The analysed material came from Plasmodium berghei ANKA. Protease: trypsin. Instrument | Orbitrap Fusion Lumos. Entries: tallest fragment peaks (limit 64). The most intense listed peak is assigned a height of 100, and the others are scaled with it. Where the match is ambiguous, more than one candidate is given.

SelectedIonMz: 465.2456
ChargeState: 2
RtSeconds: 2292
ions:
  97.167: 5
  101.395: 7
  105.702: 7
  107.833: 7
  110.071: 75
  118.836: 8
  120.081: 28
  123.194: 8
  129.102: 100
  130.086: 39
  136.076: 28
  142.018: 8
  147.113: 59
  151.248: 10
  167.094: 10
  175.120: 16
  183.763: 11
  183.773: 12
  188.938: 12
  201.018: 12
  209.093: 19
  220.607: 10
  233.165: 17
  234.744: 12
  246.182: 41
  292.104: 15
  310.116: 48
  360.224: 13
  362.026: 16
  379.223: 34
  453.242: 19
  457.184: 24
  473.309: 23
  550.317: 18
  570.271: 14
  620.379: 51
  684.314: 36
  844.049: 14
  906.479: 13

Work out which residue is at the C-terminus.
Lysine, i.e. K.

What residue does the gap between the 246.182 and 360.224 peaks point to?
Delta = 114.042; match: asparagine (N) (residue mass 114.043).

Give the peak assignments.
immonium H 110.071
immonium F 120.081
y1-H2O 129.102
y1-NH3 130.086
y1 147.113
y2 246.182
b3-H2O 292.104
b3 310.116
y3 360.224
y6++ 379.223
b4 457.184
y4 473.309
b5 570.271
y5 620.379
b6 684.314

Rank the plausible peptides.
DGHFLNVK
Confidence in the match: 99%

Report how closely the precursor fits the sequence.
The m/z should be 465.2456 in theory, so the error is 0.0 ppm.

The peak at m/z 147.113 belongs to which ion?
m/z 147.113 is identified as y1, representing the last residue (K), charge 1+.

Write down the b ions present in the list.
b3, b4, b5 and b6.